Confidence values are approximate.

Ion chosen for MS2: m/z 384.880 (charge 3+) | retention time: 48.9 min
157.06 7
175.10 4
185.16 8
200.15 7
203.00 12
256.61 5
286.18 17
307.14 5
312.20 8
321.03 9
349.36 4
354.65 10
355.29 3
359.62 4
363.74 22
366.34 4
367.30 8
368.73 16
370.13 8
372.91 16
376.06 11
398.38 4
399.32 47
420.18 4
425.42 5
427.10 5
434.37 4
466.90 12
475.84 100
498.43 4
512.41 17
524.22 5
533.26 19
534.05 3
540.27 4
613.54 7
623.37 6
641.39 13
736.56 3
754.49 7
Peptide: SDSHITILTR[+10.0083], 99%
PTMs: a heavy SILAC label on R10
Theoretical neutral mass: 1151.6174 Da
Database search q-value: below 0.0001
Source protein: Epimerase family protein SAV0769 (SAV0769, Q99VK8)
Residues: 24-33
Taxon: Staphylococcus aureus
Neutral mass: 1151.618 Da
Stretches of unproven order: S3-H4, T9-R10
Fragment ions:
175.10,a2
200.15,y3 2+
203.00,b2
286.18,y2
321.03,b6 2+
363.74,y6 2+
368.73,b7-H2O 2+
399.32,y3
427.10,b4
434.37,b8 2+
466.90,y8-H2O 2+
475.84,y8 2+
512.41,y4
533.26,y9 2+
540.27,b5
613.54,y5
623.37,b6-H2O
641.39,b6
754.49,b7

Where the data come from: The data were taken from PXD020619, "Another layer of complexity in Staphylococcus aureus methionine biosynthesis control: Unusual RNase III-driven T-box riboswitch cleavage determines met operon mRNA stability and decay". This one is from Staphylococcus aureus subsp. aureus str. Newman. Proteins were subjected to digestion with trypsin. The fragmentation method was CID. Low-resolution MS/MS; allow 0.5 m/z on fragment masses.